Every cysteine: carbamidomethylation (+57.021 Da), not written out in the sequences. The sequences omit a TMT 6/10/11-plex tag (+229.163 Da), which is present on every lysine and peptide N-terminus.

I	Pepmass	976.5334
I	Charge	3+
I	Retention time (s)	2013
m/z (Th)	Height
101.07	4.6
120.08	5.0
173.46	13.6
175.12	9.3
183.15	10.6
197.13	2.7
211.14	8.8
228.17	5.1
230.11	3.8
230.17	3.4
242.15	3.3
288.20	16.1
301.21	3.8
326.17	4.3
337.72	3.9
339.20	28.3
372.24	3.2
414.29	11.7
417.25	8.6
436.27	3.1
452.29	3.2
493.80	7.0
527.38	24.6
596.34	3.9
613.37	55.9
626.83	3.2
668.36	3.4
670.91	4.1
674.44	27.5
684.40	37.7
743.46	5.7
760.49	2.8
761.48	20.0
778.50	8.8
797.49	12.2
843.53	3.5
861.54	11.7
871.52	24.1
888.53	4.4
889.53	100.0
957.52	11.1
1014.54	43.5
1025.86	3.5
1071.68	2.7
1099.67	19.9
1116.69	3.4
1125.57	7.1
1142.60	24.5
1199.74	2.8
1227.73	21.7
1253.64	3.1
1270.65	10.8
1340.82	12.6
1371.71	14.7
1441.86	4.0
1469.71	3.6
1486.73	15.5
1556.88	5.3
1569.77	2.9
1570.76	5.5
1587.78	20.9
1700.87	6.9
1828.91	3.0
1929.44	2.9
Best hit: AILFSQPLQITDTQQGCIAPVELR
How sure: 99%
Chemical formula: C127[13C]4H216N33[15N]O39S
Calculated mass: 2926.5789 Da
Precursor mass error: -0.2 ppm
Intensity explained: 91%
Cleavages seen: 21 of 23
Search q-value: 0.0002
Protein match: NHL repeat-containing protein 2 (NHLRC2, Q8NBF2)
Protein positions: 700-723
Observed mass: 2926.578 Da
Marked peaks:
101.07 imm Q
120.08 imm F
175.12 y1
183.15 int(PL-CO)
197.13 int(PV)
211.14 int(PL)
230.11 int(TQ)
230.17 tag ion
242.15 int(LQ)
288.20 y2
301.21 b1
326.17 int(PVE)
339.20 int(QPL)
414.29 b2
417.25 y3
452.29 int(PLQI)
527.38 b3
596.34 y5-NH3
613.37 y5
626.83 y11-H2O++
668.36 int(PLQITD)
674.44 b4
684.40 y6
743.46 b5-H2O
761.48 b5
797.49 y7
861.54 a6
871.52 b6-H2O
889.53 b6
957.52 y8
1014.54 y9
1071.68 a8
1099.67 b8
1125.57 y10-NH3
1142.60 y10
1199.74 a9
1227.73 b9
1253.64 y11-NH3
1270.65 y11
1340.82 b10
1371.71 y12
1441.86 b11
1469.71 y13-NH3
1486.73 y13
1556.88 b12
1569.77 y14-H2O
1570.76 y14-NH3
1587.78 y14
1700.87 y15
1828.91 y16

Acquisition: The sample was sourced from Homo sapiens. The sample: material: sperm from semen; clinical group: normal. Protease: trypsin. Acquisition details: instrument Orbitrap Fusion, fragmentation HCD.